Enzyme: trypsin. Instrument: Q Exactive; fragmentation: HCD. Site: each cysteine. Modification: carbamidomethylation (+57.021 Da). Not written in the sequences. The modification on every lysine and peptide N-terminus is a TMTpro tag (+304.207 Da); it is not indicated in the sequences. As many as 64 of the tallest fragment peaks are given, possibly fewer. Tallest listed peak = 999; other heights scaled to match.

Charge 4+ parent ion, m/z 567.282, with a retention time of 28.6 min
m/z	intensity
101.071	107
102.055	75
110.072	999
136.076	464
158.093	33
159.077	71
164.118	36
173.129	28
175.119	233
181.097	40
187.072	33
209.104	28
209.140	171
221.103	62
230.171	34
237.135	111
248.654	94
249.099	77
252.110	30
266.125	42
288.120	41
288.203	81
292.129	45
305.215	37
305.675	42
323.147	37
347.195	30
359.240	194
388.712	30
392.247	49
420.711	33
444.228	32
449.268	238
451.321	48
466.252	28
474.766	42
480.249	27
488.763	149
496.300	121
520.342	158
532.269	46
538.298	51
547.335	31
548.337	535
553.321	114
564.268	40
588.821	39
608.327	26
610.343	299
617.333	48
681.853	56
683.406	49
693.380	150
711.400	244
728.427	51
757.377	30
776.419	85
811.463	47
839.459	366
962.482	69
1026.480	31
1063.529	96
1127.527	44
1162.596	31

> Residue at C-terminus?
Residue: arginine (R).

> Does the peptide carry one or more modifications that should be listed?
Yes, oxidation on M11 and oxidation on M12.

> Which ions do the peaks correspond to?
101.071 (imm. Q), 102.055 (imm. E), 110.072 (imm. H), 136.076 (imm. Y), 158.093 (y1-NH3), 159.077 (internal-TG), 175.119 (y1), 187.072 (internal-GE), 209.104 (internal-HA), 209.140 (internal-HV-CO), 237.135 (internal-HV), 248.654 (y4^2+), 252.110 (internal-GGH), 266.125 (internal-QH), 288.120 (internal-TGE), 288.203 (y2), 292.129 (internal-YQ), 305.215 (tag ion), 305.675 (y6^2+), 323.147 (internal-GGHA), 359.240 (y3), 392.247 (b1), 449.268 (b2), 480.249 (b6-NH3^2+), 488.763 (b6^2+), 496.300 (y4), 520.342 (a3), 538.298 (b7^2+), 548.337 (b3), 553.321 (y5), 588.821 (b8^2+), 608.327 (b9-H2O^2+), 610.343 (y6), 617.333 (b9^2+), 681.853 (b10^2+), 683.406 (a4), 693.380 (y7-CH4SO), 711.400 (b4), 757.377 (y7), 811.463 (a5), 839.459 (b5), 1026.480 (y10-CH4SO), 1127.527 (y11-CH4SO)

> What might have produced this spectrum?
#1 SGVYQHVTGEM(+15.99)M(+15.99)GGHAIR (confidence 99%)

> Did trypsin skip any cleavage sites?
No missed cleavages.

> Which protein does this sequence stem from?
Cathepsin B (CTSB, P07858), residues 264 to 281.

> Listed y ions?
y1, y2, y3, y4, y5, y6 and y7.